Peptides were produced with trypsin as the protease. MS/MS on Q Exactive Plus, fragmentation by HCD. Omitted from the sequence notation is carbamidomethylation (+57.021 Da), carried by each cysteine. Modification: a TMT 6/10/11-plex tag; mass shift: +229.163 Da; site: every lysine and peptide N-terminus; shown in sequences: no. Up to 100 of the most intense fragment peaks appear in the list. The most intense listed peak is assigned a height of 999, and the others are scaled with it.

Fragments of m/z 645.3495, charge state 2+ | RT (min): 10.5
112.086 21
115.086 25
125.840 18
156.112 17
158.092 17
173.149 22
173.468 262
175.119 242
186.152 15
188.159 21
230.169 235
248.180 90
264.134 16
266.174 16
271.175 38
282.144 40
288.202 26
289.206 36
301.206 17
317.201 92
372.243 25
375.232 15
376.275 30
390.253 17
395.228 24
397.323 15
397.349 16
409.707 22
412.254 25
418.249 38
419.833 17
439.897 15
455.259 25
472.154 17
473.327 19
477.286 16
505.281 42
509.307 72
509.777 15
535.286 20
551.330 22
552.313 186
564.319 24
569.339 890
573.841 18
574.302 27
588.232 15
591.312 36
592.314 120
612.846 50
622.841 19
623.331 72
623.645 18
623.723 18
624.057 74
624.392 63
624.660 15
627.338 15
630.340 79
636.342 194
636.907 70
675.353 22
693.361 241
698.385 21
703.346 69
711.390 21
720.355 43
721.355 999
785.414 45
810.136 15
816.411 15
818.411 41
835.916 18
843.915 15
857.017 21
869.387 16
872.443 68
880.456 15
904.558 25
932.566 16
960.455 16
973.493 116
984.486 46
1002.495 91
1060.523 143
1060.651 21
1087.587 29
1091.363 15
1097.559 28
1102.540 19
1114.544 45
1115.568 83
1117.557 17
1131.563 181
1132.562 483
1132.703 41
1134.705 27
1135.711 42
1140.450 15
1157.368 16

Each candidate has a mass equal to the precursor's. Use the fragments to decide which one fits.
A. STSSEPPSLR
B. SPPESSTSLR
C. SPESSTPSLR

A, which is STSSEPPSLR. Matching the b and y ions to the spectrum gives 16 for A, 7 for B and 9 for C.

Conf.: 0.99
Peak identities:
b5: 721.355
y5: 569.339
y1: 175.119
a5: 693.361
intact tag: 230.169
parent-H2O 2+: 636.342
y5-NH3: 552.313
b4: 592.314
y9: 973.493
b1: 317.201
b8: 1002.495
b9: 1115.568
b5-H2O: 703.346
y8: 872.443
b8-H2O: 984.486
y7: 785.414
b3: 505.281
b6: 818.411
int(PPS): 282.144
b2: 418.249
y2-NH3: 271.175
a1: 289.206
a9: 1087.587
b9-H2O: 1097.559
b4-H2O: 574.302
y2: 288.202
y4-NH3: 455.259
a4: 564.319
int(PPSL): 395.228
y5-H2O: 551.330
y6: 698.385
imm(R-NH3): 112.086
y1-NH3: 158.092
a2: 390.253
a3: 477.286
int(PPS-H2O): 264.134
y3: 375.232